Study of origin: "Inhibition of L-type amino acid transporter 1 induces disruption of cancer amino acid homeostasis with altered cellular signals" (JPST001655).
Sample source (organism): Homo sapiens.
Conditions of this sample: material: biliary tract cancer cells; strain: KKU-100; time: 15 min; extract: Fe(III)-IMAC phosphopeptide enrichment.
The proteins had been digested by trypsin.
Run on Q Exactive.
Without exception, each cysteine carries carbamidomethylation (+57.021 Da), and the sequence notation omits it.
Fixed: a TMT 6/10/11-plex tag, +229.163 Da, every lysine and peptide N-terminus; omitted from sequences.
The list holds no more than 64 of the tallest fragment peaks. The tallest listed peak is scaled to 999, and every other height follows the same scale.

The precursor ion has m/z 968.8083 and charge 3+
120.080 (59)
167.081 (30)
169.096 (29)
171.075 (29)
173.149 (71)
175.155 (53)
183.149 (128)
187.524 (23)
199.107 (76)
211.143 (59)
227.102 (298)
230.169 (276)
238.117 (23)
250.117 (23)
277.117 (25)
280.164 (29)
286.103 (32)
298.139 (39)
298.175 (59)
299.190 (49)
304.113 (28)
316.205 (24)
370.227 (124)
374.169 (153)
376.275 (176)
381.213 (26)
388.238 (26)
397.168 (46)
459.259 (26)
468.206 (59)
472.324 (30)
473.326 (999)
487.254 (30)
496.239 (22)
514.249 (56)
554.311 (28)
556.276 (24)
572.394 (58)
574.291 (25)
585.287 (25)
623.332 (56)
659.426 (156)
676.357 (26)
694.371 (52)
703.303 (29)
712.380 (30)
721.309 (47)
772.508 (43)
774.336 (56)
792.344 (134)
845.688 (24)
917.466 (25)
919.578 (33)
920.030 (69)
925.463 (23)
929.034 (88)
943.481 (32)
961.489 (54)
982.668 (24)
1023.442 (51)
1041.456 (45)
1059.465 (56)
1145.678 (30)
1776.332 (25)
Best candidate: S(ph)APSSAPST(ph)PLSTDAPEFLSVPK
Chance of being right: 0.50
Also possible: S(ph)APSSAPS(ph)TPLSTDAPEFLSVPK, 0.15; S(ph)APSSAPSTPLS(ph)TDAPEFLSVPK, 0.10; S(ph)APSS(ph)APSTPLSTDAPEFLSVPK, 0.10
Observed mass: 2903.403 Da
Fragment matches (first sequence): immonium F (120.08), internal-AP (169.10), internal-PL-CO (183.15), internal-PE-CO (199.11), internal-PL (211.14), internal-PE (227.10), cleaved tag (230.17), internal-EF (277.12), internal-PLS-H2O (280.16), internal-STD-H2O (286.10), internal-APE (298.14), internal-PLS (298.18), internal-STD (304.11), b2-H3PO4 (370.23), internal-PEF (374.17), y1 (376.28), b1 (397.17), b2 (468.21), y2 (473.33), internal-PEFL (487.25), internal-PLSTD (514.25), b4-H3PO4 (554.31), y3 (572.39), internal-PLSTDA (585.29), y4 (659.43), b6-H3PO4 (712.38), b5-H2O (721.31), y5 (772.51), b6-H2O (792.34), y6 (919.58), y8 (1145.68)